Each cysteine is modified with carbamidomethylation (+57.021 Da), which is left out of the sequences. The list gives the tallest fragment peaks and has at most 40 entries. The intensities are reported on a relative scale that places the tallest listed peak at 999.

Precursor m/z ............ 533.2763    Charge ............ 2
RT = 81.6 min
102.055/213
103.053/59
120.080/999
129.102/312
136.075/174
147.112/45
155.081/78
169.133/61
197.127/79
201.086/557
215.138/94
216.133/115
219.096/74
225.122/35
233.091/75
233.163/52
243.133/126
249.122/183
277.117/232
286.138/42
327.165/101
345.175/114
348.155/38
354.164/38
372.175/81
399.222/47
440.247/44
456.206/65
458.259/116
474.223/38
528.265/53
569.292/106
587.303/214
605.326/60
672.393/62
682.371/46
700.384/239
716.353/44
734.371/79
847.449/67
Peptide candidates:
1. SKEIEIFEA 99%
PTMs: none; Calculated monoisotopic mass: 1064.5390 Da; Matched intensity: 74%; Bond coverage: 6 of 8; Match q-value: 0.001; Source protein: Large ribosomal subunit protein uL23 (rplW, P42924); Precursor neutral mass: 1064.538 Da; Order not fixed by the main ion series: S1-K2, E8-A9
Matched peaks:
102.055/213 imm. E
103.053/59 none
120.080/999 imm. F
129.102/312 none
136.075/174 none
147.112/45 none
155.081/78 none
169.133/61 none
197.127/79 none
201.086/557 y2-H2O
215.138/94 int(EI-CO)
216.133/115 b2
219.096/74 y2
225.122/35 int(EI-H2O)
233.091/75 none
233.163/52 none
243.133/126 int(EI)
249.122/183 int(FE-CO)
277.117/232 int(FE)
286.138/42 none
327.165/101 b3-H2O
345.175/114 b3
348.155/38 y3-H2O
354.164/38 int(EIE-H2O)
372.175/81 int(EIE)
399.222/47 none
440.247/44 b4-H2O
456.206/65 none
458.259/116 b4
474.223/38 none
528.265/53 none
569.292/106 b5-H2O
587.303/214 b5
605.326/60 none
672.393/62 a6
682.371/46 b6-H2O
700.384/239 b6
716.353/44 none
734.371/79 none
847.449/67 b7

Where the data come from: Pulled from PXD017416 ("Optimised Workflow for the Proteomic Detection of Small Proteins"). Species: Bacillus subtilis subsp. subtilis str. 168. Experimental condition: strain: 168 trp+; material: cells (intracellular proteins); extract: Lys-C digest; method: Q Exactive, HCD. Ion dissociation was performed by HCD.